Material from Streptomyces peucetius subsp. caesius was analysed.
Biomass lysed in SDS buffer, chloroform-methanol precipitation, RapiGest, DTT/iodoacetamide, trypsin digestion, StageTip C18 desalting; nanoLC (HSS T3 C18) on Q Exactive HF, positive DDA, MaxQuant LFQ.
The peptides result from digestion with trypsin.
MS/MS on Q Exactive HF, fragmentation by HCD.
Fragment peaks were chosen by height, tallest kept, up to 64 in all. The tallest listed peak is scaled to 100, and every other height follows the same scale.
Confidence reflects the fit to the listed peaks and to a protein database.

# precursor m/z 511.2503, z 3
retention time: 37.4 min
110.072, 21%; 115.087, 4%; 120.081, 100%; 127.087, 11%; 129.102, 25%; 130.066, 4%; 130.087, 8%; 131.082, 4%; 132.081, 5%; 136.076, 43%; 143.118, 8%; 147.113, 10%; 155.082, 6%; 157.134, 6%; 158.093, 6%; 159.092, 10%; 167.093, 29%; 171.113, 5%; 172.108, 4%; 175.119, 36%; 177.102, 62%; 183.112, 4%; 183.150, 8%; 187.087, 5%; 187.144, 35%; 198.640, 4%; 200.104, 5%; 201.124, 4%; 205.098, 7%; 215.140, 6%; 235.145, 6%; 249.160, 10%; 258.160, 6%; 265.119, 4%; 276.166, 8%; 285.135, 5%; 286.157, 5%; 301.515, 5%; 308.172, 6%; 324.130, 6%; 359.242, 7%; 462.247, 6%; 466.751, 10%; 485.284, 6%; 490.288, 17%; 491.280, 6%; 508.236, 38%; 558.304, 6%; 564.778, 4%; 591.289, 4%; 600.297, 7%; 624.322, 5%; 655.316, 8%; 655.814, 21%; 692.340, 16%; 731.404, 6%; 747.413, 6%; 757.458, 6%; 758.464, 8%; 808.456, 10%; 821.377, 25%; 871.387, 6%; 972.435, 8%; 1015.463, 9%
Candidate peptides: {"GFQAIH(cam)ESDMALR": "90%"}
Mods: carbamidomethylation on H6 | Molecular formula: C65H102N20O21S | Precursor mass error: +2.7 ppm | Share of listed intensity explained: 50% | From protein: Glutamine synthetase (glnA, A0ABY6I4A8)
Fragment assignments: y_1 at 175.119, y_3 at 359.242, y_6 at 692.340, y_7 at 821.377, y_8 at 1015.463, y_8²⁺ at 508.236, y_9²⁺ at 564.778, y_10²⁺ at 600.297, b_2 at 205.098, y_1-NH3 at 158.093, y_10-H2O²⁺ at 591.289, y_11-H2O²⁺ at 655.316, y_11-NH3²⁺ at 655.814, b_2-H2O at 187.087, a_2 at 177.102, internal-QA-CO at 172.108, internal-QA at 200.104, internal-IH(cam) at 308.172, internal-H(cam)E at 324.130, immonium H at 110.072, immonium F at 120.081